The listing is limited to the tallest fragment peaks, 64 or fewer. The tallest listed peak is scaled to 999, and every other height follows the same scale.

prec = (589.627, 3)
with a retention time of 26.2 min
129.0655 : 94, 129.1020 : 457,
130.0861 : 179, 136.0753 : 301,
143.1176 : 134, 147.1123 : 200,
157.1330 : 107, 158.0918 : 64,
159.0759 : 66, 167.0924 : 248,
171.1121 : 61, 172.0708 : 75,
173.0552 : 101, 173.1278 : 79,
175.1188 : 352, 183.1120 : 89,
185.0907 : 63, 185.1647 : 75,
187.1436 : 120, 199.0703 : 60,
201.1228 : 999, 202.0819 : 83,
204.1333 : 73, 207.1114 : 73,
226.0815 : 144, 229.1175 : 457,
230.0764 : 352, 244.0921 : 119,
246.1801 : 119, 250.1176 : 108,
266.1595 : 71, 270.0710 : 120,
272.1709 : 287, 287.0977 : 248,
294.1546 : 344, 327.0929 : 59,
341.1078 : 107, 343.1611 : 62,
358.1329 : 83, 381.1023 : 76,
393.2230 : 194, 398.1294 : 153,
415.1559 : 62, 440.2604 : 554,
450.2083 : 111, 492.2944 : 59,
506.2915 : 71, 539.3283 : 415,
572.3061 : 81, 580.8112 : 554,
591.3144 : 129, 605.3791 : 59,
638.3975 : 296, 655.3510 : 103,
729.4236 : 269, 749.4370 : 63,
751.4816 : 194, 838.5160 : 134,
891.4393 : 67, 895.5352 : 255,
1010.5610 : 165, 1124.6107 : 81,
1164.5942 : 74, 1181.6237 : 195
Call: VENDGAGNDGSLVVH[Carbamidomethyl]VK
Match confidence: good, 90%
Molecular formula: C73H119N23O28
Matched intensity: 63%
Bonds covered: 14 of 16
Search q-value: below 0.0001
Protein's organism: Phaeodactylum tricornutum
Precursor neutral mass: 1765.859 Da
Order taken from the database: V1-E2, G5-A6
What each peak is:
int GA: 129.0655
y1-18: 129.1020
y1-17: 130.0861
y1: 147.1123
int GN: 172.0708
int DG: 173.0552
a2: 201.1228
int ND-28: 202.0819
int EN-18: 226.0815
b2: 229.1175
int ND: 230.0764
int EN: 244.0921
y2: 246.1801
int VH[Carbamidomethyl]-28: 266.1595
int NDG: 287.0977
int VH[Carbamidomethyl]: 294.1546
b3: 343.1611
int NDGA: 358.1329
int VVH[Carbamidomethyl]: 393.2230
y3: 440.2604
int VVH[Carbamidomethyl]V: 492.2944
y4: 539.3283
y11^2+: 591.3144
y5: 638.3975
y13^2+: 655.3510
y6: 751.4816
y7: 838.5160
y8: 895.5352
y9: 1010.5610
y10: 1124.6107
y11-17: 1164.5942
y11: 1181.6237

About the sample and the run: Species of origin: Phaeodactylum tricornutum. The sample: material: cells. Proteins were subjected to digestion with trypsin. The experiment used Q Exactive Plus as its mass spectrometer.